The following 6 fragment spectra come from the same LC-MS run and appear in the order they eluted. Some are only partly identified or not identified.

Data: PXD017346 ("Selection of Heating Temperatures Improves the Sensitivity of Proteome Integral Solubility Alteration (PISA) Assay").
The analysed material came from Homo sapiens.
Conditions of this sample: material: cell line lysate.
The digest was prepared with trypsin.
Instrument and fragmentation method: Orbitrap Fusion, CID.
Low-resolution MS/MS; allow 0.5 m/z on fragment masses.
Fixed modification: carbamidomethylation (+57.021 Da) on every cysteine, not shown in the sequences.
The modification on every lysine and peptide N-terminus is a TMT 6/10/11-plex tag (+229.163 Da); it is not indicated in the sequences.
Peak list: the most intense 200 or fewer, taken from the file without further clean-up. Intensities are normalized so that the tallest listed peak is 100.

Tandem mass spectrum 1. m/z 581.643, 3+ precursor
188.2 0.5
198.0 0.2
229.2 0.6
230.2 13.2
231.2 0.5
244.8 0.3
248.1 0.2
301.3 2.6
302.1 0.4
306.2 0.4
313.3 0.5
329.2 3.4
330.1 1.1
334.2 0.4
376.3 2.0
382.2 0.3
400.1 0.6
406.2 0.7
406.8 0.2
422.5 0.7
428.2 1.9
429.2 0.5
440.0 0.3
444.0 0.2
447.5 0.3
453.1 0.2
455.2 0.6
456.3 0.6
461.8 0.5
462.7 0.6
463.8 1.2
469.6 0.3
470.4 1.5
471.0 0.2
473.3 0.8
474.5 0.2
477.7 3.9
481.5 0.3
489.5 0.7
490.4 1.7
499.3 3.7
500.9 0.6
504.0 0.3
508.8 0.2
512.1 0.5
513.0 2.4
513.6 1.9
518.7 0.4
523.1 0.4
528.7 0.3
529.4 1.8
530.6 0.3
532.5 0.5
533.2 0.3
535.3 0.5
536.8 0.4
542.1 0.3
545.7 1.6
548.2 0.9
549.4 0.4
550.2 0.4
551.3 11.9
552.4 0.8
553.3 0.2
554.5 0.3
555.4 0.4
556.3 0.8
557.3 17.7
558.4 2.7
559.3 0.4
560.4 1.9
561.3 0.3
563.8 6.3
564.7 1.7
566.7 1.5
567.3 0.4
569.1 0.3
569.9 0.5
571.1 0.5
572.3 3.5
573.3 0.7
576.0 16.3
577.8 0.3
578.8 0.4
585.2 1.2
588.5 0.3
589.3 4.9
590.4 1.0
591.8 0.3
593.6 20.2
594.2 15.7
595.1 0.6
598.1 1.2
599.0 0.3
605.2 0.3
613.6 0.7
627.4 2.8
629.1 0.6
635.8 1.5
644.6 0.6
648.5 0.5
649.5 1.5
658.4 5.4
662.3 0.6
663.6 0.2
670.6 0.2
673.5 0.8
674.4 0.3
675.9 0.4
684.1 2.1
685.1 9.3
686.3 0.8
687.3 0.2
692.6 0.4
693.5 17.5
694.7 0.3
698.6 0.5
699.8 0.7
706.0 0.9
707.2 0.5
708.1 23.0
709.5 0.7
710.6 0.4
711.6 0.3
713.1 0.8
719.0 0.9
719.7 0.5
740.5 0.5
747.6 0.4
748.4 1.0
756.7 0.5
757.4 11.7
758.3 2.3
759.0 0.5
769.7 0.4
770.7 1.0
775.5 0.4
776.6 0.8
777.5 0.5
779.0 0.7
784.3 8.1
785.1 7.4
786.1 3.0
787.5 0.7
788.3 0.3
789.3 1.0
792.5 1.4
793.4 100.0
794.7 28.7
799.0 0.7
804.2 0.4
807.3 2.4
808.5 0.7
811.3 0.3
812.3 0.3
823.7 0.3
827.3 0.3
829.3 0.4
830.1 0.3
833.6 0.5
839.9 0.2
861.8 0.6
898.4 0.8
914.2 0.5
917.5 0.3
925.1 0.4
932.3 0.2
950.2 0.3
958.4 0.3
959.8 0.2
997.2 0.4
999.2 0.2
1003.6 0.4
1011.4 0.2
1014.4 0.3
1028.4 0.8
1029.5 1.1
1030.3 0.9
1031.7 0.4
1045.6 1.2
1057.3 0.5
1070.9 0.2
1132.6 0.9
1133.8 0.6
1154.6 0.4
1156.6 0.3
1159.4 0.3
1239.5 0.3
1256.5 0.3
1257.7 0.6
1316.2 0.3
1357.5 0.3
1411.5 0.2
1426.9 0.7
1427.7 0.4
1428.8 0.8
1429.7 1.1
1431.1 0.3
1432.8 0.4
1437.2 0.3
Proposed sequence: VVESCQAEVNK plus a sodium ion in place of a proton (+21.982 Da), site not determined [0.90]
Precursor neutral mass: 1741.907 Da
Peaks accounted for: 589.3 -> y3 | 593.6 -> y8^2 | 658.4 -> y9^2 | 708.1 -> y10^2 | 329.2 -> b1 | 557.3 -> b3 | 684.1 -> b10^2 | 572.3 -> y3-NH3 | 793.4 -> y5-H2O | 301.3 -> a1 | 576.0 -> p-H2O^3 | 558.4 -> b3 isotope | 573.3 -> y3-NH3 isotope | 590.4 -> y3 isotope

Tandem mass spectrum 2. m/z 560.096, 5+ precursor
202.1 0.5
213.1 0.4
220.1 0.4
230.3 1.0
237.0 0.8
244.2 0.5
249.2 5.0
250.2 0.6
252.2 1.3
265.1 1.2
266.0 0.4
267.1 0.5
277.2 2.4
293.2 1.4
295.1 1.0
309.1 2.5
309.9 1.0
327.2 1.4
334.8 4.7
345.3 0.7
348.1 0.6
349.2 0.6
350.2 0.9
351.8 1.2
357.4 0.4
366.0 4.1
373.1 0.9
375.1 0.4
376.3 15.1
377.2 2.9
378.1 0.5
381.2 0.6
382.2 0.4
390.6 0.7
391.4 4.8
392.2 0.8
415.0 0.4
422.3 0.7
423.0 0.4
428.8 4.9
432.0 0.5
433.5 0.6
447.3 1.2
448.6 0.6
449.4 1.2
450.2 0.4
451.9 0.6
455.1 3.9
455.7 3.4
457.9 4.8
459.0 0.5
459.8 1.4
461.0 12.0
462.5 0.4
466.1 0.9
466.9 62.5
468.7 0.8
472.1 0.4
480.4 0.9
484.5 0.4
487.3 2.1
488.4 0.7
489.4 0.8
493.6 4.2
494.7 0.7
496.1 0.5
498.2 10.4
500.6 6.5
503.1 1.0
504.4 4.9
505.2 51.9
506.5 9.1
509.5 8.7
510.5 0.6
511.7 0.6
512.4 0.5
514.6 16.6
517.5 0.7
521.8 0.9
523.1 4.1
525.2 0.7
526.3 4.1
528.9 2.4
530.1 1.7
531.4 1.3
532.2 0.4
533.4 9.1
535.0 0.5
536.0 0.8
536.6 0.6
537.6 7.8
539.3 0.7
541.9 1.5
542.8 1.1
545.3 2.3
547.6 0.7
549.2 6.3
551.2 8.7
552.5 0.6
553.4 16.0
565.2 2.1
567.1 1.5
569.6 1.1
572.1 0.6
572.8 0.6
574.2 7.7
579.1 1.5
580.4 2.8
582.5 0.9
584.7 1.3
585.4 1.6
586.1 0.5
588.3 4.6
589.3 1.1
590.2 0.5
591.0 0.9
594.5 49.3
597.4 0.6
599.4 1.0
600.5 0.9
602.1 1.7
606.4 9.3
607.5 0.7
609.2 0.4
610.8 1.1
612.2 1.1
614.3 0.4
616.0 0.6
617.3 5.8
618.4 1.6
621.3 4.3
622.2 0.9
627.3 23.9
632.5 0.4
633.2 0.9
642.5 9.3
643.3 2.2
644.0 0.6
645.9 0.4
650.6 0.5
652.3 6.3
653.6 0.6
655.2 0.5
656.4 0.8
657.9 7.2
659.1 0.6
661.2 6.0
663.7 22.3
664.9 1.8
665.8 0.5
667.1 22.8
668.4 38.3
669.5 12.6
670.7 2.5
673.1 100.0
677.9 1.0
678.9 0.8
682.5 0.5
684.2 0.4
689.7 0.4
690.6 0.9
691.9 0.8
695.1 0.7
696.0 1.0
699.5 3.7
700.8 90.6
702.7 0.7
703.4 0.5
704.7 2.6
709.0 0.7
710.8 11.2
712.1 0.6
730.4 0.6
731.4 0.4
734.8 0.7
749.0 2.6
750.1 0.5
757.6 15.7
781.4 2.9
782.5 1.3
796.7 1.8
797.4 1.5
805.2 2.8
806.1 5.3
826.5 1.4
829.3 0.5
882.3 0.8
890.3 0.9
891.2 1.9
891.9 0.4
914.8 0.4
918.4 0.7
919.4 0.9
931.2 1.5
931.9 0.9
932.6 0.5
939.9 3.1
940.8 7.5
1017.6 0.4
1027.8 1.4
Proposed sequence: DRTQIAICPN(+0.98)NHEVHIYEK [0.65]; else DRTQIAICPNN(+0.98)HEVHIYEK [0.20]
Precursor neutral mass: 2795.444 Da
Peaks accounted for under the best match: 376.3 -> y1 | 505.2 -> y2 | 668.4 -> y3 | 781.4 -> y4 | 509.5 -> y6^2 | 642.5 -> y8^2 | 699.5 -> y9^2 | 466.9 -> y9^3 | 514.6 -> b7^2 | 594.5 -> b8^2 | 700.8 -> b10^2 | 757.6 -> b11^2 | 551.2 -> b12^3 | 939.9 -> b14^2 | 627.3 -> b14^3 | 673.1 -> b15^3 | 710.8 -> b16^3 | 487.3 -> y2-H2O | 377.2 -> y1 isotope | 488.4 -> y2-H2O isotope | 669.5 -> y3 isotope | 782.5 -> y4 isotope

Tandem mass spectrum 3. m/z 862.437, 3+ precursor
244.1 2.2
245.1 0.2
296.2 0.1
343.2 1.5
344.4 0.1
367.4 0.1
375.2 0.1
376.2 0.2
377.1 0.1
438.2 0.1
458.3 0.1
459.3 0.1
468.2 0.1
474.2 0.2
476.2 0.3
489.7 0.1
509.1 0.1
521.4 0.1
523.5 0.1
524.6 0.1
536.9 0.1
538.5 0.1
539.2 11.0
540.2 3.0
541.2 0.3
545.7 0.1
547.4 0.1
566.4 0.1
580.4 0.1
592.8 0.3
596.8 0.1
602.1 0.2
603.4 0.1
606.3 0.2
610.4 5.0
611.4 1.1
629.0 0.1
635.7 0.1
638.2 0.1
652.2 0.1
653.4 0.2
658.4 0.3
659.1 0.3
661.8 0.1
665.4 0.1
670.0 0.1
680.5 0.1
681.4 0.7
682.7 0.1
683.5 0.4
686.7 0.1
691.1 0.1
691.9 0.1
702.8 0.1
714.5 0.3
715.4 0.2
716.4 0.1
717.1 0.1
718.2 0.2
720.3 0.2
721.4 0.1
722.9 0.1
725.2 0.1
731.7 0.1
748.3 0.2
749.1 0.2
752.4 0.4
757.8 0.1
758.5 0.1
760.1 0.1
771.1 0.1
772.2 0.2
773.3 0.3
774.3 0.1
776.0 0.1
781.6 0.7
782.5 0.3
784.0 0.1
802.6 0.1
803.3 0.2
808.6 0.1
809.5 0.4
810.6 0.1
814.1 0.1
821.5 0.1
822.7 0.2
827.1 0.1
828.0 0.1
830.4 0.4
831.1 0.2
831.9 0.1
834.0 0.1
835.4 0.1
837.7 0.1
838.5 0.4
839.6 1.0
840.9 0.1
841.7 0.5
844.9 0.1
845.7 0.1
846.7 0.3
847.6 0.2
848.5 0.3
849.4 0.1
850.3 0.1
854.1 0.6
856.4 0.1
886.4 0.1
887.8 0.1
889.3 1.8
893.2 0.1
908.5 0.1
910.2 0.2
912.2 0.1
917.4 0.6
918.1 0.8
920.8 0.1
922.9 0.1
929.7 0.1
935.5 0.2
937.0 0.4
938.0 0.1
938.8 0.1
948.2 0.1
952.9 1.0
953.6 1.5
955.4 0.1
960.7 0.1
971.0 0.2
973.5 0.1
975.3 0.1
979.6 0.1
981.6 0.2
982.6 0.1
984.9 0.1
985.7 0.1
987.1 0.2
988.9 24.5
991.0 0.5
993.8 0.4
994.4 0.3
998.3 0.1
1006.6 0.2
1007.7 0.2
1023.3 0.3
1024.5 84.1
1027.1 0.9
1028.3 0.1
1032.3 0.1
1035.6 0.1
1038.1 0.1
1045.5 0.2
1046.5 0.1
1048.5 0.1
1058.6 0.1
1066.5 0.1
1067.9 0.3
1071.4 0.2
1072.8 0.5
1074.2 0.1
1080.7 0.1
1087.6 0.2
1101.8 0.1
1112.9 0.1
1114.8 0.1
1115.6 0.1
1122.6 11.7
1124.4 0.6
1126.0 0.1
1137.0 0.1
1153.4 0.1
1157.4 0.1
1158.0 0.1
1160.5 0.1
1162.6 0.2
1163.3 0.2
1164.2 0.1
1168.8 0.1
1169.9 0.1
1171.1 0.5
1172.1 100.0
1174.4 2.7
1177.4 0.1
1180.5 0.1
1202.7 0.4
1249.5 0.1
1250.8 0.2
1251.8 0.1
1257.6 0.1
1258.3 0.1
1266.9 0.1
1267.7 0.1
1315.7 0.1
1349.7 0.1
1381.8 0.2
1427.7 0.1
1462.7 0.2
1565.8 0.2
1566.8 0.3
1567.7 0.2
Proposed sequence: MGYAEEAPYDAIHVGAAAPVVPQ [0.90]
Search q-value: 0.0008 | Precursor neutral mass: 2584.289 Da
Peaks accounted for: 244.1 -> y2 | 539.2 -> y5 | 610.4 -> y6 | 988.9 -> b17^2 | 1024.5 -> b18^2 | 1172.1 -> b21^2 | 540.2 -> y5 isotope | 611.4 -> y6 isotope

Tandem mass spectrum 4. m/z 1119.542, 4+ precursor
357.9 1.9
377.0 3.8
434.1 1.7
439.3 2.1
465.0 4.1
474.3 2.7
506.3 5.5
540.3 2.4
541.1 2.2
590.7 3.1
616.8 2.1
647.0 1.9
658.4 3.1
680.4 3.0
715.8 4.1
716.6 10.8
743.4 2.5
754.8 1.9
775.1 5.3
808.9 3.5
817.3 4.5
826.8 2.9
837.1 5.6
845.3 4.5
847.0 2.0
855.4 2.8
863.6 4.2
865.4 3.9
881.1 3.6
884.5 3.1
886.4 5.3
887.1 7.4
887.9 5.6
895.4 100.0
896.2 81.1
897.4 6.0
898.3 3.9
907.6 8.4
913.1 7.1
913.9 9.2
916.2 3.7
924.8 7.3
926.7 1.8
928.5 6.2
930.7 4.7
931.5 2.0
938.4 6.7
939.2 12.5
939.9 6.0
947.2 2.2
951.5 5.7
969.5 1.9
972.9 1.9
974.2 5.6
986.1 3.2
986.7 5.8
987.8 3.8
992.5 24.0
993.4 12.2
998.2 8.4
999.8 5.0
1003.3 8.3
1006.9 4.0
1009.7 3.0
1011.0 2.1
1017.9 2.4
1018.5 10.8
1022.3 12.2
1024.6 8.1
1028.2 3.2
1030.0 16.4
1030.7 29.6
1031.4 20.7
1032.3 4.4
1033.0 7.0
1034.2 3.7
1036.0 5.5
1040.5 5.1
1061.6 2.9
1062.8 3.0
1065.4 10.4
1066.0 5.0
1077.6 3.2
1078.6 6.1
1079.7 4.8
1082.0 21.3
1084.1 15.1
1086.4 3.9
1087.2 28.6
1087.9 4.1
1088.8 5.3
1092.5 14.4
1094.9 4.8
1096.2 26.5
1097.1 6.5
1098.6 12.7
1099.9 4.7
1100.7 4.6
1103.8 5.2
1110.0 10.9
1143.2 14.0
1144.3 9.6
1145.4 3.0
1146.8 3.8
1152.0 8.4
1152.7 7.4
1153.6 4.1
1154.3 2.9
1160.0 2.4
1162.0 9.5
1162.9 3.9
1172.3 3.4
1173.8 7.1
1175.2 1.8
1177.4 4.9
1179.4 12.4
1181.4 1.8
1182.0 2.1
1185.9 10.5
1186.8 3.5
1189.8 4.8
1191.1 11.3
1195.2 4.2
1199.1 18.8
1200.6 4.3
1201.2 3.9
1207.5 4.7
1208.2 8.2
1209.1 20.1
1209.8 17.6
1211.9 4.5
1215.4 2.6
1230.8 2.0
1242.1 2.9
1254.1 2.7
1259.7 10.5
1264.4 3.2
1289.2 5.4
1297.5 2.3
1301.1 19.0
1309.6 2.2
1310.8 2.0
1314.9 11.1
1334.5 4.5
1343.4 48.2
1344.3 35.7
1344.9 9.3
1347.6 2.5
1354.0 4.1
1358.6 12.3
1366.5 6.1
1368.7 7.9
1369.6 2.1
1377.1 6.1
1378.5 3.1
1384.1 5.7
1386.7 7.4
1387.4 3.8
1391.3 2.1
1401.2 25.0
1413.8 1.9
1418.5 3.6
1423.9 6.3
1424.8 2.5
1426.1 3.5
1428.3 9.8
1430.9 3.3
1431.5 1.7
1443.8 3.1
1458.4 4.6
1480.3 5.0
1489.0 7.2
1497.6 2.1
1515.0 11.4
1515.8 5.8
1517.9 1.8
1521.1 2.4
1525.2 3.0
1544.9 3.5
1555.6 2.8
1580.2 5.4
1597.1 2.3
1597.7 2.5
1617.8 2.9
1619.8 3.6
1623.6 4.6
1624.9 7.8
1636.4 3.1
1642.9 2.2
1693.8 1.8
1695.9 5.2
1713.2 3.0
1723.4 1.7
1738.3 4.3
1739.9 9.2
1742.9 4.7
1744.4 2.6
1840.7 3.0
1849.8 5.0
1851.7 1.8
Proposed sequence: SNTGGQAFPQCVFDHWQ(+0.98)ILPGDPFDNSSRPSQVVAETR [0.30]; else SN(+0.98)TGGQAFPQCVFDHWQILPGDPFDNSSRPSQVVAETR [0.15]; else SNTGGQAFPQCVFDHWQILPGDPFDN(+0.98)SSRPSQVVAETR [0.15]; else SNTGGQAFPQ(+0.98)CVFDHWQILPGDPFDNSSRPSQVVAETR [0.05]
Precursor neutral mass: 4474.139 Da
Peaks accounted for under the best match: 895.4 -> y16^2 | 1030.0 -> y19^2 | 1143.2 -> y21^2 | 1162.0 -> y30^3 | 845.3 -> b7 | 992.5 -> b8 | 1031.4 -> b16^2 | 1096.2 -> b17^2 | 1209.1 -> b19^2 | 1343.4 -> b22^2 | 1301.1 -> y23^2 or b33^3 | 993.4 -> b8 isotope

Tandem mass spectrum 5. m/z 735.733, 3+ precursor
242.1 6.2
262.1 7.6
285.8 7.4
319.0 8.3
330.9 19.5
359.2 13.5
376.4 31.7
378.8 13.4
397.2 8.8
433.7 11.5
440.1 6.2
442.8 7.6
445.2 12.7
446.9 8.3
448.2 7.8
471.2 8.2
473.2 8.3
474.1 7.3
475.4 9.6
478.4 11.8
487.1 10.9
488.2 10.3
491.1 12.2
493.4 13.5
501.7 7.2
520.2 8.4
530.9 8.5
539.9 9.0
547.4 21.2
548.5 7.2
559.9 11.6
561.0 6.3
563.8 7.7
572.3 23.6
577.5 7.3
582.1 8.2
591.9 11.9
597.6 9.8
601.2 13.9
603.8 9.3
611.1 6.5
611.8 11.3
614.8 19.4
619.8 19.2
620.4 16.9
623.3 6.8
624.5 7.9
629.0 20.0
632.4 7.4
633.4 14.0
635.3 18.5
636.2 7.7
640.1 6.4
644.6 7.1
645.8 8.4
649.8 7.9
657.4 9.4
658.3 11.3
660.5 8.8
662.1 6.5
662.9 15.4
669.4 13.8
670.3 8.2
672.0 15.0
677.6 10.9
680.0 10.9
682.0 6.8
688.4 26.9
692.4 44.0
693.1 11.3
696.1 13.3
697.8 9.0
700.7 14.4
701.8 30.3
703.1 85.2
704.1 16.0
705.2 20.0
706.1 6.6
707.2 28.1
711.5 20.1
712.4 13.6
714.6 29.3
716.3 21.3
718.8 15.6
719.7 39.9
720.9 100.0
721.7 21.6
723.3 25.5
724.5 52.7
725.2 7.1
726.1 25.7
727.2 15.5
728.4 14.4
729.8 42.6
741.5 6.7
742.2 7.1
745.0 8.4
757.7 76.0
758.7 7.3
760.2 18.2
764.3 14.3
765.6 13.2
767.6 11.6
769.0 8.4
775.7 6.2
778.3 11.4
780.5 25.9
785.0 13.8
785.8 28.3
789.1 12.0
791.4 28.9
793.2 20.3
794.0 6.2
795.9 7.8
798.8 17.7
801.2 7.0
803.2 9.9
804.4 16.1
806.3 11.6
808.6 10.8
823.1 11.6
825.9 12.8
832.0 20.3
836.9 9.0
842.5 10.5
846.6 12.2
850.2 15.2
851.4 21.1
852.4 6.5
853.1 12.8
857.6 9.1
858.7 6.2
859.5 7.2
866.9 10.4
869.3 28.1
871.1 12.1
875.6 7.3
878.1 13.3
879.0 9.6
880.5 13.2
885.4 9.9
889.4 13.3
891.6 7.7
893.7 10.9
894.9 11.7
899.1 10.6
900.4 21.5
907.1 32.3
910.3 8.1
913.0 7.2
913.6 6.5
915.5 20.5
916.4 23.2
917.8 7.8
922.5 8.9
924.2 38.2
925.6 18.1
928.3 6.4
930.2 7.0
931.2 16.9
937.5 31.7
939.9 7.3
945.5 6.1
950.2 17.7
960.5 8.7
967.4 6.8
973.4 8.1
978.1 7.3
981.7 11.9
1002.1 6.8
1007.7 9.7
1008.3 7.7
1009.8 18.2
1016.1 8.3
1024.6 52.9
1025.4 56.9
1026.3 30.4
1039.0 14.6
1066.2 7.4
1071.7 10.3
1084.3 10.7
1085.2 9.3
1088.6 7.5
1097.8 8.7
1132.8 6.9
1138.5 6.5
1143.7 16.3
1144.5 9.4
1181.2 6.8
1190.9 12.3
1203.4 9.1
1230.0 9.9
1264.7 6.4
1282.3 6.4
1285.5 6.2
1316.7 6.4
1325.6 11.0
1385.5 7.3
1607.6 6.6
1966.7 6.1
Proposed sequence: unknown
Precursor neutral mass: 2204.177 Da

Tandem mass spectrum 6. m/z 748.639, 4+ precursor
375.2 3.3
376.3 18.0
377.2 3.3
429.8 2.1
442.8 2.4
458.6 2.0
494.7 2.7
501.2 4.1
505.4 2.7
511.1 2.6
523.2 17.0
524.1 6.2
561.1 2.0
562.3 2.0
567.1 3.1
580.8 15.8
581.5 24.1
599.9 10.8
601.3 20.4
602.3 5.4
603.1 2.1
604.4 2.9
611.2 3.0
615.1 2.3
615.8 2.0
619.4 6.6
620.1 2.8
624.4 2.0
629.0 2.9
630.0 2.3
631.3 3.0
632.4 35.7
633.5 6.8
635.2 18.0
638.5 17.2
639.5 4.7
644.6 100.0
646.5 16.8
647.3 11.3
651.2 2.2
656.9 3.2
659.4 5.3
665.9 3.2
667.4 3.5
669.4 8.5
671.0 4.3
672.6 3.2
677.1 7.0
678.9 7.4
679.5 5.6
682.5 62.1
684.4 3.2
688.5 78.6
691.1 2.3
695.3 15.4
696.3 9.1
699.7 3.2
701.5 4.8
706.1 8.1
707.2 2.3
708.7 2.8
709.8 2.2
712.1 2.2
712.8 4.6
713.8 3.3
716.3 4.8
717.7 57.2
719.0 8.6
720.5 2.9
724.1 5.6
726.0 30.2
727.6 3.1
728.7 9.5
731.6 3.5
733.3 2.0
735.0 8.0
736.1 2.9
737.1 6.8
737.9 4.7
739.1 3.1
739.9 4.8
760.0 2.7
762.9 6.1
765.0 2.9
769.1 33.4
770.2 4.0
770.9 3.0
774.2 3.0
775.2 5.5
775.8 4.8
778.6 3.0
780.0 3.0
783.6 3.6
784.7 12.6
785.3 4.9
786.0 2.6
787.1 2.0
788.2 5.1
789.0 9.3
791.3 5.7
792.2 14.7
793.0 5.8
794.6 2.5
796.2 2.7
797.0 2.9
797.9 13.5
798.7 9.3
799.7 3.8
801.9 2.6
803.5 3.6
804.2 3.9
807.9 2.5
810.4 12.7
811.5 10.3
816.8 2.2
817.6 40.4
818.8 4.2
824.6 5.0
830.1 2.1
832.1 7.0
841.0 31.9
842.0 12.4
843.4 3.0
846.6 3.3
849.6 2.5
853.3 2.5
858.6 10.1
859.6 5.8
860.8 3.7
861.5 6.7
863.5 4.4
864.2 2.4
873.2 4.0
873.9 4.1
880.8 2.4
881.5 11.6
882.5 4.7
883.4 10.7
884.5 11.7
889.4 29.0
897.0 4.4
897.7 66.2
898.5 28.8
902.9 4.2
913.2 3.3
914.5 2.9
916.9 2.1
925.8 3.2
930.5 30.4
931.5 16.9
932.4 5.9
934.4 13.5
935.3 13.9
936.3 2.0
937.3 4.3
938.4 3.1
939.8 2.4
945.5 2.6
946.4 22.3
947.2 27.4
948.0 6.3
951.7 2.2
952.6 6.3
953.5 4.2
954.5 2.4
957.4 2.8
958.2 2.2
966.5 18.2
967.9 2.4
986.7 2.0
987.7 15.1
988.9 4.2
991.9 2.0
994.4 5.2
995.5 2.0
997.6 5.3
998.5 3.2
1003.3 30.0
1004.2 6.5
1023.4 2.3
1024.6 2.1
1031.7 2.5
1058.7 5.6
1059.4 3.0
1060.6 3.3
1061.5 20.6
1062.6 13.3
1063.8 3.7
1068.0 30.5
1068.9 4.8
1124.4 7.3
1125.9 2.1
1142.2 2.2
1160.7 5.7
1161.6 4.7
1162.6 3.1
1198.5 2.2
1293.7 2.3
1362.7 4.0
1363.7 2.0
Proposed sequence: ITGMLLEIDNSELLHMLESPESLR and a sodium ion in place of a proton (+21.982 Da), position not fixed by the fragments [0.90]
Precursor neutral mass: 2990.527 Da
Peaks accounted for: 601.3 -> y5 | 688.5 -> y6 | 817.6 -> y7 | 930.5 -> y8 | 1061.5 -> y9 | 599.9 -> y10^2 | 946.4 -> y16^2 | 1003.3 -> y17^2 | 669.4 -> y17^3 | 1068.0 -> y18^2 | 501.2 -> b3 | 632.4 -> b4 | 858.6 -> b6 | 987.7 -> b7 | 784.7 -> b12^2 | 841.0 -> b13^2 | 897.7 -> b14^2 | 966.5 -> b15^2 | 602.3 -> y5 isotope | 633.5 -> b4 isotope | 859.6 -> b6 isotope | 931.5 -> y8 isotope | 1062.6 -> y9 isotope